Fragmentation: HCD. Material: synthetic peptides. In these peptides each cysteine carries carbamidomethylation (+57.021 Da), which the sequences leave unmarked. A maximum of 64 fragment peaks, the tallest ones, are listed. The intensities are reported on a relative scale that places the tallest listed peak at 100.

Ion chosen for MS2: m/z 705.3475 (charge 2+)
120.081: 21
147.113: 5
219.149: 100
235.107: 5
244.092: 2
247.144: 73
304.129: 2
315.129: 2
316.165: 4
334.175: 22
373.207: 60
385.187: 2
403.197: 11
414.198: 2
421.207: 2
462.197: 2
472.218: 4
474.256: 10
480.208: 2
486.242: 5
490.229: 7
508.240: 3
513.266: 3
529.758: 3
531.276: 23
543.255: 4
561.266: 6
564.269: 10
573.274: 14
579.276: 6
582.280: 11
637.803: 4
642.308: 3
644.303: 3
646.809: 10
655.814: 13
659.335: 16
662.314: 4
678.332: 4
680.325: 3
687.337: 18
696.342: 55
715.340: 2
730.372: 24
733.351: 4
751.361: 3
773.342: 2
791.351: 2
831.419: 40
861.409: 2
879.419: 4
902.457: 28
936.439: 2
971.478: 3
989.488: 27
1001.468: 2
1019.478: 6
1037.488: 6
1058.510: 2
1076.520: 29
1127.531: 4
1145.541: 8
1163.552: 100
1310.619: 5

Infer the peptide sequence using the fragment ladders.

The precursor at m/z 705.3475 with charge 2+ has a neutral mass of 1408.680 Da.

y series read C-terminus first; origin at water plus a proton (19.018):
y1 147.113: +128.095 = K
y3 373.207: +226.094 = perhaps E + P (order unknown)
y4 474.256: +101.049 = T
y5 531.276: +57.020 = G
y6 659.335: +128.059 = Q
y7 730.372: +71.037 = A
y8 831.419: +101.047 = T
y9 902.457: +71.038 = A
y10 989.488: +87.031 = S
y11 1076.520: +87.032 = S
y12 1163.552: +87.032 = S
y13 1310.619: +147.067 = F
End of the y ladder to MH+: 99.07 = V

b ladder, starting at 1.007 for a proton, read from the N-terminus:
b2 247.144: +246.137 = perhaps F + V (order unknown)
b3 334.175: +87.031 = S
b4 421.207: +87.032 = S
b5 508.240: +87.033 = S
b6 579.276: +71.036 = A
b7 680.325: +101.049 = T
b8 751.361: +71.036 = A
b9 879.419: +128.058 = Q
b10 936.439: +57.020 = G
b11 1037.488: +101.049 = T
Step from the last b ion to MH+ less water: 354.19 = an unresolved gap

From these steps alone: VFSSSATAQGT[gap 226.094]K.

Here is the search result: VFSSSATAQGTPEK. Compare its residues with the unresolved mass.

226.094 = PE (calculated 226.095)
Total: 1408.683 Da calculated, 1408.680 Da from the precursor.

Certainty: 0.99
Assignments: 147.11 y1, 373.21 y3, 474.26 y4, 531.28 y5, 659.34 y6, 730.37 y7, 831.42 y8, 902.46 y9, 989.49 y10, 1076.52 y11, 1163.55 y12, 582.28 y12^2, 1310.62 y13, 655.81 y13^2, 247.14 b2, 334.18 b3, 421.21 b4, 508.24 b5, 579.28 b6, 680.33 b7, 751.36 b8, 879.42 b9, 936.44 b10, 1037.49 b11, 513.27 y5-18, 642.31 y6-17, 971.48 y10-18, 486.24 y10-18^2, 1058.51 y11-18, 529.76 y11-18^2, 1145.54 y12-18, 573.27 y12-18^2, 646.81 y13-18^2, 316.17 b3-18, 403.20 b4-18, 490.23 b5-18, 561.27 b6-18, 662.31 b7-18, 733.35 b8-18, 861.41 b9-18, 1019.48 b11-18, 219.15 a2, 696.34 parent-18^2, 235.11 int(FS), 120.08 immonium F